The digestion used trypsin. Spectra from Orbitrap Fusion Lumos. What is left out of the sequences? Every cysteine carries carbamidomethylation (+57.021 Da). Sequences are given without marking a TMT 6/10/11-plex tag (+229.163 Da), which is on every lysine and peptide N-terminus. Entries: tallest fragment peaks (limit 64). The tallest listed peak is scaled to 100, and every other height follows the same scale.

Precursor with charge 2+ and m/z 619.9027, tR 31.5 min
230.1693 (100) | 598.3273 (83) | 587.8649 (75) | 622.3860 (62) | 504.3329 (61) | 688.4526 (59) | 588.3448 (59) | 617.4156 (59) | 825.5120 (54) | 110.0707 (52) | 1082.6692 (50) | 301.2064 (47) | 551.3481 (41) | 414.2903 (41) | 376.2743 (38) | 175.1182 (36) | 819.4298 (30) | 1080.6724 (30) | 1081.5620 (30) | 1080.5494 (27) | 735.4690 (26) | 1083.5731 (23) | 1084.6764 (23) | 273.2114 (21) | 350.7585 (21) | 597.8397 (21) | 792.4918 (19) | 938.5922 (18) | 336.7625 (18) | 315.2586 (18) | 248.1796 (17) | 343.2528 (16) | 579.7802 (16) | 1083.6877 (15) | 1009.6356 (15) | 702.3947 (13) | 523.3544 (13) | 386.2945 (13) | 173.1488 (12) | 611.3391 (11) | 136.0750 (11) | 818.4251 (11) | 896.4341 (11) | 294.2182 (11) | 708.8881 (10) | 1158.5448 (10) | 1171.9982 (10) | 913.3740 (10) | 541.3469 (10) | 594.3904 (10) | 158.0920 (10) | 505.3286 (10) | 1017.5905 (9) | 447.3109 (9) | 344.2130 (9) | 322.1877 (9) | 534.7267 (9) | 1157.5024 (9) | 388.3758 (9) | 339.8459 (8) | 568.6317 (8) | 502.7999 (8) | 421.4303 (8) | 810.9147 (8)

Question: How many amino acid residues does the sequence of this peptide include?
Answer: It has 8 residues.

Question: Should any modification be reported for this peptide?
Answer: Negative.

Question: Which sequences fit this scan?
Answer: ALHALGAK
Reliability: confident

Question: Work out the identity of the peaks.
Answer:
m/z 110.0707: imm H
m/z 230.1693: intact tag
m/z 273.2114: a1
m/z 301.2064: b1
m/z 322.1877: internal-LHA
m/z 376.2743: y1
m/z 386.2945: a2
m/z 414.2903: b2
m/z 447.3109: y2
m/z 504.3329: y3
m/z 523.3544: a3
m/z 551.3481: b3
m/z 594.3904: a4
m/z 617.4156: y4
m/z 622.3860: b4
m/z 688.4526: y5
m/z 735.4690: b5
m/z 792.4918: b6
m/z 825.5120: y6
m/z 938.5922: y7

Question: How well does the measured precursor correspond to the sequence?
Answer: Computed m/z 619.9029, giving -0.3 ppm error.

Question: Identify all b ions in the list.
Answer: b1, b2, b3, b4, b5 and b6.